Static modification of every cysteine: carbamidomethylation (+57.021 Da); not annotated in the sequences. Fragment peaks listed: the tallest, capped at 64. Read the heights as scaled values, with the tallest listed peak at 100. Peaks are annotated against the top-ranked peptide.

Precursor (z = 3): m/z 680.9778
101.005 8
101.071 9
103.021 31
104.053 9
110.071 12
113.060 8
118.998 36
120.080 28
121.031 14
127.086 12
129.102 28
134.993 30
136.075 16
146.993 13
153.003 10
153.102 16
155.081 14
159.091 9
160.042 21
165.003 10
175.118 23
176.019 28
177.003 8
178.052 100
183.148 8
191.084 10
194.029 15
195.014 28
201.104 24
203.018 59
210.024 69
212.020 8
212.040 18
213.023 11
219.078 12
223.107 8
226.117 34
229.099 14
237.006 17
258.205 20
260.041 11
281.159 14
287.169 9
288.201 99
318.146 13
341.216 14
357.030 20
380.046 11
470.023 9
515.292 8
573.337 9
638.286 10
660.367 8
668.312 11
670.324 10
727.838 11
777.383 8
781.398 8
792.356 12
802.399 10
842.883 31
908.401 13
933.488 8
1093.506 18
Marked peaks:
175.118  y(1) +R
288.201  y(2) +I
660.367  y(5) +EKD
933.488  y(7) +CL
1093.506  y(8) +C
670.324  y(10)++ +FV
727.838  y(11)++ +D
792.356  y(12)++ +E
842.883  y(13)++ +T
908.401  y(14)++ +M
638.286  y(15)+++ +P
226.117  b(3) +AGP
101.071  a(2)
104.053  imm. M
120.080  imm. F
Leading candidate: AGPMTEDFVCCLEKDIR
Estimated confidence: very high
Elemental formula: C85H137N23O29S3
Protein's organism: Mus musculus
Precursor neutral mass: 2039.912 Da
Stretches of unproven order: A1-G2, F8-V9, C11-L12, E13-D15

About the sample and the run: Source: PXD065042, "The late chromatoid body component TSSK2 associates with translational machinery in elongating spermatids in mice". The biological source of the sample is Mus musculus. Experimental condition: strain: C57BL/6; material: testis lysate; treatment: anti-TSSK2 immunoprecipitation; extract: co-immunoprecipitation on Protein G beads. The sample was digested using trypsin. Precursors were fragmented using HCD; instrument: Q Exactive HF.